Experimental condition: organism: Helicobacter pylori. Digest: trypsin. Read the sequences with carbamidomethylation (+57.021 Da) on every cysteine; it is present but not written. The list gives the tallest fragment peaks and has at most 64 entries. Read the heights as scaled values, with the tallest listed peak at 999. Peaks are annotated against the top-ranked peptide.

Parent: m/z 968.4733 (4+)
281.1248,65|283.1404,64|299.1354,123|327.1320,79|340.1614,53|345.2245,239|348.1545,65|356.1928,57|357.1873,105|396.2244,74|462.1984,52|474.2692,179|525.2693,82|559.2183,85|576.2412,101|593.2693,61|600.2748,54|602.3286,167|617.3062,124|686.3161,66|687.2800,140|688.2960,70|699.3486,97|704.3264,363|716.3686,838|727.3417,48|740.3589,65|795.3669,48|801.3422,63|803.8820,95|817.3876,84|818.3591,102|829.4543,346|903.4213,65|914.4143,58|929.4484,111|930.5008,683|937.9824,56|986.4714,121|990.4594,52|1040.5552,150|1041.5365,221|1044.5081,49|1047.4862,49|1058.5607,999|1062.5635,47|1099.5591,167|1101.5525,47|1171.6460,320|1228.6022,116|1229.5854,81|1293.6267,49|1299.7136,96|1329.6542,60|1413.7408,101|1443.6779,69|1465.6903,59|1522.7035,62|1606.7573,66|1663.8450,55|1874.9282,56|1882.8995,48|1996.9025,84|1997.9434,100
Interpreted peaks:
* 345.2245 = y3 +LGR
* 474.2692 = y4 +E
* 602.3286 = y5 +Q
* 716.3686 = y6 +N
* 829.4543 = y7 +I
* 930.5008 = y8 +T
* 1058.5607 = y9 +Q
* 1171.6460 = y10 +I
* 1299.7136 = y11 +Q
* 1413.7408 = y12 +N
* 1663.8450 = y14 +SY
* 1874.9282 = y16 +PN
* 937.9824 = y16^2
* 357.1873 = b3 +KNN
* 617.3062 = b5 +PY
* 704.3264 = b6 +S
* 929.4484 = b8 +PQ
* 986.4714 = b9 +G
* 1099.5591 = b10 +I
* 1228.6022 = b11 +E
* 1329.6542 = b12 +T
* 1443.6779 = b13 +N
* 1606.7573 = b14 +Y
* 803.8820 = b14^2
* 1882.8995 = b16 +YL
* 1047.4862 = b18^2 +NP
* 1229.5854 = b21^2 +NSY
* 699.3486 = y6-NH3
* 1040.5552 = y9-H2O
* 1041.5365 = y9-NH3
* 340.1614 = b3-NH3
* 600.2748 = b5-NH3
* 686.3161 = b6-H2O
* 795.3669 = b14-NH3^2
* 990.4594 = b17-NH3^2
* 281.1248 = int PNS-H2O
* 283.1404 = int PQG
* 299.1354 = int PNS
* 327.1320 = int YY
* 348.1545 = int PYS
* 356.1928 = int NQI
* 396.2244 = int PQGI
* 462.1984 = int NPYS
* 525.2693 = int PQGIE
* 576.2412 = int PNSYN
Peptide matches:
* KNNPYSPQGIETNYYLNPNSYNQIQTINQELGR (99%)
Cleavages seen: 24 of 32
Residues whose order the peaks leave open: K1-N3, P4-Y5, P7-Q8, Y15-L16, S20-Y21, L31-R33